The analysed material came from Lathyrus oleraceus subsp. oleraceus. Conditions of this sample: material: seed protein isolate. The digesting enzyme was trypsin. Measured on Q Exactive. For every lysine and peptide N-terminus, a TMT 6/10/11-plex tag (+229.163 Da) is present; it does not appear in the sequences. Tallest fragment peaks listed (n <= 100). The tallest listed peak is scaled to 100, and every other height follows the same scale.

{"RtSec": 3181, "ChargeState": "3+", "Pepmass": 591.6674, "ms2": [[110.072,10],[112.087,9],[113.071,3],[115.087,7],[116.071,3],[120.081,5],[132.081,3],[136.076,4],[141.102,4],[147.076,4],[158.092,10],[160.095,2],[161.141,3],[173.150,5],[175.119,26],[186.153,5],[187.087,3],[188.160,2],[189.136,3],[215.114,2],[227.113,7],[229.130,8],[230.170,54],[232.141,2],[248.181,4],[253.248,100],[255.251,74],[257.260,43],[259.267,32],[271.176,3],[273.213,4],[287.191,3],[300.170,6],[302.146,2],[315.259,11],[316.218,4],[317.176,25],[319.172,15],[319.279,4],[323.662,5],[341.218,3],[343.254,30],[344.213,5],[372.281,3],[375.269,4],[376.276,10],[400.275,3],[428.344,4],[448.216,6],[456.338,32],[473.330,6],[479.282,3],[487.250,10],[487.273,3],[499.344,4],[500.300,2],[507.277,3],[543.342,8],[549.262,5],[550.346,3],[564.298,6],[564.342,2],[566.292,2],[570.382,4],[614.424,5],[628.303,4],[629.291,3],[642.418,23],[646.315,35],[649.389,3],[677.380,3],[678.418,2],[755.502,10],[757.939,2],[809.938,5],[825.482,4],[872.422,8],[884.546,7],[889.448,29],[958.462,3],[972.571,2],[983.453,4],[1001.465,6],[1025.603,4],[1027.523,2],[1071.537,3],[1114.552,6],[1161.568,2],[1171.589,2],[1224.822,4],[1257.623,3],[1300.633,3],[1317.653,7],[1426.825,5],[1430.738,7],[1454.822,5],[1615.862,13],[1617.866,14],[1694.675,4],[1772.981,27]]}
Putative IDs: {"LIWLESRPTESGR": "99%"}
Modifications: only the fixed ones | Calculated mass: 1771.9784 Da | Error: +1.1 ppm | Cleavages seen: 11 of 12 | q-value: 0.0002 | Source protein: Peptidase S9 prolyl oligopeptidase catalytic domain-containing protein (KIW84_054972, A0A9D4WX24) | Residues: 111-123 | Neutral mass: 1771.980 Da | Order taken from the database: S6-R7
Assigned peaks:
| m/z | ion |
|---|---|
| 230.170 | tag ion |
| 646.315 | y6 |
| 456.338 | b2 |
| 343.254 | b1 |
| 889.448 | y8 |
| 1772.981 | p |
| 175.119 | y1 |
| 642.418 | b3 |
| 319.172 | y3 |
| 315.259 | a1 |
| 158.092 | y1-NH3 |
| 755.502 | b4 |
| 112.087 | imm R-NH3 |
| 872.422 | y8-NH3 |
| 1317.653 | y11 |
| 1430.738 | y12 |
| 884.546 | b5 |
| 1114.552 | y10-NH3 |
| 1001.465 | y9-NH3 |
| 448.216 | y4 |
| 323.662 | y6++ |
| 614.424 | a3 |
| 1426.825 | a10 |
| 1454.822 | b10 |
| 549.262 | y5 |
| 628.303 | y6-H2O |
| 428.344 | a2 |
| 1300.633 | y11-NH3 |
| 629.291 | y6-NH3 |
| 564.342 | b7++ |
| 215.114 | y2-NH3 |
| 302.146 | y3-NH3 |
| 232.141 | y2 |
| 566.292 | y10++ |